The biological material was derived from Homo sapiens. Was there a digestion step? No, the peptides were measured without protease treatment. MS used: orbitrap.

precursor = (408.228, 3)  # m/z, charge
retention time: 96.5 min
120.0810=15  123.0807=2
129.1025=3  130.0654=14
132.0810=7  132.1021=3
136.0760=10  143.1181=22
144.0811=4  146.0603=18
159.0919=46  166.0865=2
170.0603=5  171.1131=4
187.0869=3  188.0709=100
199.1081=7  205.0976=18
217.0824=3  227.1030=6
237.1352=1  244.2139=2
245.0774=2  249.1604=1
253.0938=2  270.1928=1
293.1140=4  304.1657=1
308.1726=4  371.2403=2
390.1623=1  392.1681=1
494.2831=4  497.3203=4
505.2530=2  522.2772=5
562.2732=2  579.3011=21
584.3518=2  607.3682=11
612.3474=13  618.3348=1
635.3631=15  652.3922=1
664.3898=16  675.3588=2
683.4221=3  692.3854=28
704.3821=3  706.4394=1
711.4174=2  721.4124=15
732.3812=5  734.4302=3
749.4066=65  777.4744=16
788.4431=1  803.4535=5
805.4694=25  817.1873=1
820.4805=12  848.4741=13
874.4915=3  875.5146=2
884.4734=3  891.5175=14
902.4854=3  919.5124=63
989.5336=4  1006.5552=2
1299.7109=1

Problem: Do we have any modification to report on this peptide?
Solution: No, none to report.

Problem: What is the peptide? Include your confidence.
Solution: AVHDRLLNVW - 0.99

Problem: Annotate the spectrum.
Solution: 143.1181 a2+, 159.0919 imm(W), 171.1131 b2+, 187.0869 y1-H2O+, 205.0976 y1+, 304.1657 y2+, 308.1726 b3+, 497.3203 RLLN internal, 522.2772 HDRL internal, 562.2732 b5-NH3+, 579.3011 b5+, 664.3898 a6+, 675.3588 b6-NH3+, 692.3854 b6+, 777.4744 a7+, 788.4431 b7-NH3+, 805.4694 b7+, 891.5175 a8+, 902.4854 b8-NH3+, 919.5124 b8+

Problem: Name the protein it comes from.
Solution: WD repeat-containing protein 43 (WDR43, Q15061), residues 240 to 249.

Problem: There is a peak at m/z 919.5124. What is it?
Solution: At m/z 919.5124 the ion is b8+, which denotes the first 8 residues (AVHDRLLN), charge 1+.